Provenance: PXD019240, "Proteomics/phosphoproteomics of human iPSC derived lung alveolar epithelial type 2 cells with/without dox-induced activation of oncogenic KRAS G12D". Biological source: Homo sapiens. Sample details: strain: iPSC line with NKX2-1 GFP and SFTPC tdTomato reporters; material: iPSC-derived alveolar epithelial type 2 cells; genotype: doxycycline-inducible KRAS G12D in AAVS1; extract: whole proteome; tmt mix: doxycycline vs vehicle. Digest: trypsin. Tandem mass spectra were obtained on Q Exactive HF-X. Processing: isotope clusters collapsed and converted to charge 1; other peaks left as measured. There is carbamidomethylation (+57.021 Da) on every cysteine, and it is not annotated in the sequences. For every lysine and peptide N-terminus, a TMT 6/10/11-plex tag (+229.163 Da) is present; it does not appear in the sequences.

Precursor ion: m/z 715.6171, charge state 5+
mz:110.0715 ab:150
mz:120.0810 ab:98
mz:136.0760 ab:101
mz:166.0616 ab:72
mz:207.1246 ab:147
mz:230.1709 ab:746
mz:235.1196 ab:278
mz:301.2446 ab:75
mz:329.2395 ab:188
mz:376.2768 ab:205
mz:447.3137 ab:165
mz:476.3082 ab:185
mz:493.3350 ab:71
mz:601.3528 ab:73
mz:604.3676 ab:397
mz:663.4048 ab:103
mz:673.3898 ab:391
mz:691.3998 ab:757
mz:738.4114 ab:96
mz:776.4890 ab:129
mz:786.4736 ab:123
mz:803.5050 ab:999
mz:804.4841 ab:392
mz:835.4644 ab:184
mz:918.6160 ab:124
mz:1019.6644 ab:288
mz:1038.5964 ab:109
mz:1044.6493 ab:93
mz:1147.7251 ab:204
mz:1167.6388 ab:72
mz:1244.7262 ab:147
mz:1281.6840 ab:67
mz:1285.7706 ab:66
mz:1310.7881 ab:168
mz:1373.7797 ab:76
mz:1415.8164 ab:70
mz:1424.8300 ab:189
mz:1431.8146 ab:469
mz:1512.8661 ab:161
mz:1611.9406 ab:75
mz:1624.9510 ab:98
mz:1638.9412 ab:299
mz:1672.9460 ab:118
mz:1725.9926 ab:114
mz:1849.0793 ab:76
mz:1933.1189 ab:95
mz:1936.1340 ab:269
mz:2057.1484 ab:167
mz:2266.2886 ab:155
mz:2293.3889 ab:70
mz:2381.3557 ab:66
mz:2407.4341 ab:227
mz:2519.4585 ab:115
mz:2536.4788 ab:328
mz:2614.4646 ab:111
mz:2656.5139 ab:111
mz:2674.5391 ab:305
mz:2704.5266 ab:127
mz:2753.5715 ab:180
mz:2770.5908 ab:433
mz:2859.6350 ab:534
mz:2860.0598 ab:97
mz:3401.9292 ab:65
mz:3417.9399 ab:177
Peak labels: 376.2768 (y_1 +K) | 447.3137 (y_2 +A) | 918.6160 (y_4 +NK) | 1019.6644 (y_5 +T) | 1147.7251 (y_6 +Q) | 1310.7881 (y_7 +Y) | 1424.8300 (y_8 +N) | 1624.9510 (y_10 +LS) | 1725.9926 (y_11 +T) | 1936.1340 (y_13 +PL) | 2293.3889 (y_14 +K) | 2407.4341 (y_15 +N) | 2536.4788 (y_16 +E) | 2770.5908 (y_18 +PH) | 329.2395 (b_1 +V) | 476.3082 (b_2 +F) | 604.3676 (b_3 +Q) | 691.3998 (b_4 +S) | 804.4841 (b_5 +L) | 1038.5964 (b_7 +PH) | 1167.6388 (b_8 +E) | 1281.6840 (b_9 +N) | 1638.9412 (b_10 +K) | 1849.0793 (b_12 +PL) | 2519.4585 (y_16-NH3) | 2656.5139 (y_17-NH3) | 2753.5715 (y_18-NH3) | 673.3898 (b_4-H2O) | 786.4736 (b_5-H2O) | 301.2446 (a_1) | 663.4048 (a_4) | 776.4890 (a_5) | 207.1246 (internal-PH-CO) | 235.1196 (internal-PH) | 601.3528 (internal-ENK) | 738.4114 (internal-HENK) | 835.4644 (internal-PHENK) | 110.0715 (Imm-H) | 120.0810 (Imm-F) | 136.0760 (Imm-Y) | 230.1709 (whole tag)
Best candidate: VFQSLPHENKPLTLSNYQTNKAK
Reliability: confident
Also possible: nothing close
Modifications: only the fixed ones | Elemental formula: C151[13C]16H269N37[15N]4O44 | Backbone bonds with an ion: 18 of 22